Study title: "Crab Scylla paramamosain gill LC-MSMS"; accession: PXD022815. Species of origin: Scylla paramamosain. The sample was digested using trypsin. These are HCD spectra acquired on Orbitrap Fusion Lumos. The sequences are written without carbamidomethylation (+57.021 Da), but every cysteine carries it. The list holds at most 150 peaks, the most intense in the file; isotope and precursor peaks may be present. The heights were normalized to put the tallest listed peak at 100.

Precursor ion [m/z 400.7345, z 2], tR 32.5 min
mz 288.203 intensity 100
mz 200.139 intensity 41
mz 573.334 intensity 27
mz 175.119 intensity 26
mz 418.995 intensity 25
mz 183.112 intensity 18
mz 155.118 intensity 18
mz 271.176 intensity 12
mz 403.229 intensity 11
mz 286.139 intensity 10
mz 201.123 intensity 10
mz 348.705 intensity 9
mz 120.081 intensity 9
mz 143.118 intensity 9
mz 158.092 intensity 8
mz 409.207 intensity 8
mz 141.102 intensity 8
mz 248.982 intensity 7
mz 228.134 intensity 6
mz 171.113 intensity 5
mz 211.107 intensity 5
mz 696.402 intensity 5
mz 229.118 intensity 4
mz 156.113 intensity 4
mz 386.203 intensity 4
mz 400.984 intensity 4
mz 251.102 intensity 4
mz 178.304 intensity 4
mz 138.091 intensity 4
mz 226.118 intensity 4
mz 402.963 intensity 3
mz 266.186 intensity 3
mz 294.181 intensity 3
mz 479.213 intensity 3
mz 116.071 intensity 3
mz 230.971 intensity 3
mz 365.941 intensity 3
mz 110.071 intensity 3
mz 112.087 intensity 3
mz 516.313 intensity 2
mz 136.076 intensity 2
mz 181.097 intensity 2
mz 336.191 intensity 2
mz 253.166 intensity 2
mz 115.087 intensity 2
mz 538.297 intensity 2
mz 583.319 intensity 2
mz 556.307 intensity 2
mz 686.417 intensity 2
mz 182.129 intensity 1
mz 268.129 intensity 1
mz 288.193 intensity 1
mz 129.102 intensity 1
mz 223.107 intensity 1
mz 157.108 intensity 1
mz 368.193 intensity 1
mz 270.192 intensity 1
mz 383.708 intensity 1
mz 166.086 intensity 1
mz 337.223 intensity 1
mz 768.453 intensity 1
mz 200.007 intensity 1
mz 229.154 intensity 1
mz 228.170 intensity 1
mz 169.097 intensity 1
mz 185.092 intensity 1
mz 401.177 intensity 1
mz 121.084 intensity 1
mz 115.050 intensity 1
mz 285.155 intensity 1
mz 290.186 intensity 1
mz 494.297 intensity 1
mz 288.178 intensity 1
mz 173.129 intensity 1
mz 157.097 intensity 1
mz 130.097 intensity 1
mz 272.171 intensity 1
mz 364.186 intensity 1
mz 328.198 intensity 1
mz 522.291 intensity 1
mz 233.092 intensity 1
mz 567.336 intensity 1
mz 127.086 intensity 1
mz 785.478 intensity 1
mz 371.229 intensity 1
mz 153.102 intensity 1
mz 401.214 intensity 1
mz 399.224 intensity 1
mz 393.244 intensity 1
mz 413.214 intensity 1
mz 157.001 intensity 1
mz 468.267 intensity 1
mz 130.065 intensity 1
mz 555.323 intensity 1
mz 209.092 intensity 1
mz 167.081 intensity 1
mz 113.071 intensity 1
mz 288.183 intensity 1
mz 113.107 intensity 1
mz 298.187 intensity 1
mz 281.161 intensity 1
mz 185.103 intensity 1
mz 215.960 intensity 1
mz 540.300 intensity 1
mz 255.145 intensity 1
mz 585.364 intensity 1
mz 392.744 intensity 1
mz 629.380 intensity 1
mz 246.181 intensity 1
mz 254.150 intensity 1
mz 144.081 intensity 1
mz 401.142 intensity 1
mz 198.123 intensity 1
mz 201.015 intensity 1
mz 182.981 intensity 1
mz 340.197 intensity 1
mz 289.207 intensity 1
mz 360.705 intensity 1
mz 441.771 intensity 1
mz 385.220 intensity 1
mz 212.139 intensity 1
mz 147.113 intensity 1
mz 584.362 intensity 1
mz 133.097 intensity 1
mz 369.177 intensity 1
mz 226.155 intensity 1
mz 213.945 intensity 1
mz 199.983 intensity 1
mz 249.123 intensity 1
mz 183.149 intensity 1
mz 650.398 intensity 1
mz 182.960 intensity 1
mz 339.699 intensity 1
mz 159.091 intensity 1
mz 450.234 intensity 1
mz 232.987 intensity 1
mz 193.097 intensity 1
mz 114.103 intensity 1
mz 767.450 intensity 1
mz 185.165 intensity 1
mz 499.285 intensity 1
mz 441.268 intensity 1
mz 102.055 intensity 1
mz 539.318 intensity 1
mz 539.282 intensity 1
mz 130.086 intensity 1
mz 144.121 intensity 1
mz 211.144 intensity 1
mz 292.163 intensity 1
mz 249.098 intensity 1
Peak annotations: 175.12 y1 +R, 288.20 y2 +L, 403.23 y3 +D, 516.31 y4 +I, 573.33 y5 +G, 686.42 y6 +L, 228.13 b2 +NL, 285.16 b3 +G, 157.11 y1-H2O, 158.09 y1-NH3, 270.19 y2-H2O, 271.18 y2-NH3, 385.22 y3-H2O, 386.20 y3-NH3, 499.29 y4-NH3, 555.32 y5-H2O, 556.31 y5-NH3, 211.11 b2-NH3, 268.13 b3-NH3, 200.14 a2, 143.12 int LG-CO, 171.11 int LG, 201.12 int ID-CO, 229.12 int ID, 286.14 int GID, 399.22 int LGID, 112.09 imm(R-NH3), 144.12 int LG-CO+i, 289.21 y2+i
Peptide: NLGIDLR (99%)
PTMs: none
Formula: C34H61N11O11
Theoretical neutral mass: 799.4552 Da
Error: -0.9 ppm
Backbone bonds with an ion: 6 of 6
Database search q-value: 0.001
Neutral mass: 799.454 Da
Cleavage: one end was not made by the enzyme